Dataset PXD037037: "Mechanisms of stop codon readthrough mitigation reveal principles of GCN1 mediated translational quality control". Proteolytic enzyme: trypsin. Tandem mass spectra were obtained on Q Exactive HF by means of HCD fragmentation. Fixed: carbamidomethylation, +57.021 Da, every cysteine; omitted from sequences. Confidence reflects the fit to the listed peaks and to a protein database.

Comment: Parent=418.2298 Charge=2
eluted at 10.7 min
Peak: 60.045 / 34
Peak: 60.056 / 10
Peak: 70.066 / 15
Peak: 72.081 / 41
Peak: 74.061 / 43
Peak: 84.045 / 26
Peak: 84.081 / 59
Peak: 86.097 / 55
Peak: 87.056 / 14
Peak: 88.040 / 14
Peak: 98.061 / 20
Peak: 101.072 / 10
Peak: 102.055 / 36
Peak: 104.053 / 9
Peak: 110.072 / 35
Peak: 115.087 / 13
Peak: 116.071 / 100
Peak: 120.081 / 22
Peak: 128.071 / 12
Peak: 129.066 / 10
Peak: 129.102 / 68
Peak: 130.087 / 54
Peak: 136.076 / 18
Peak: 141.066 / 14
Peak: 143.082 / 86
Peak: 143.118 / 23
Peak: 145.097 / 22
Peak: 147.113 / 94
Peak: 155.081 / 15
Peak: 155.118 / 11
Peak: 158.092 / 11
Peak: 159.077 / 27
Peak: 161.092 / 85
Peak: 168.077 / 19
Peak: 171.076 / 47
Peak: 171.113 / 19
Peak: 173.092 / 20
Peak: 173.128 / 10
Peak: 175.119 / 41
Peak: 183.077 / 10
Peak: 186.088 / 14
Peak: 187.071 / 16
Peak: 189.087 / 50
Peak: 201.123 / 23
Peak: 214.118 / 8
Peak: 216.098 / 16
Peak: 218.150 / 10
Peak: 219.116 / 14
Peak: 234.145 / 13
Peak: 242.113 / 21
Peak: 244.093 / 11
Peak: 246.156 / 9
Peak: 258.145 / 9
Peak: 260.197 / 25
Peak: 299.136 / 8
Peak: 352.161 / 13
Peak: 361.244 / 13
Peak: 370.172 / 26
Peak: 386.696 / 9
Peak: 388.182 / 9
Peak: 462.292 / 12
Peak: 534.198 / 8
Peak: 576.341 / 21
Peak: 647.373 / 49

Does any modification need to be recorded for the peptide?
None to report.

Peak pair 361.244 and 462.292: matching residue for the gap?
The gap is 101.048, which matches threonine (T), residue mass 101.048.

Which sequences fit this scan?
STANTTIK (near certain, 99%)

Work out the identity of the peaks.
[(147.113, "y_1"), (260.197, "y_2"), (361.244, "y_3"), (462.292, "y_4"), (576.341, "y_5"), (647.373, "y_6"), (189.087, "b_2"), (129.102, "y_1-H2O"), (130.087, "y_1-NH3"), (171.076, "b_2-H2O"), (242.113, "b_3-H2O"), (60.045, "a_1"), (161.092, "a_2"), (388.182, "TANT internal"), (74.061, "immonium T"), (84.081, "immonium K-NH3"), (86.097, "immonium L/I"), (87.056, "immonium N")]

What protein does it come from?
Sodium/potassium-transporting ATPase subunit beta (nkb-2, Q9XUG9, Caenorhabditis elegans), residues 56 to 63.

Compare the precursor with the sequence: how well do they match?
Against the calculated m/z of 418.2296, the error is +0.4 ppm.

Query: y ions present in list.
y1, y2, y3, y4, y5 and y6.

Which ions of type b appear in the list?
b2.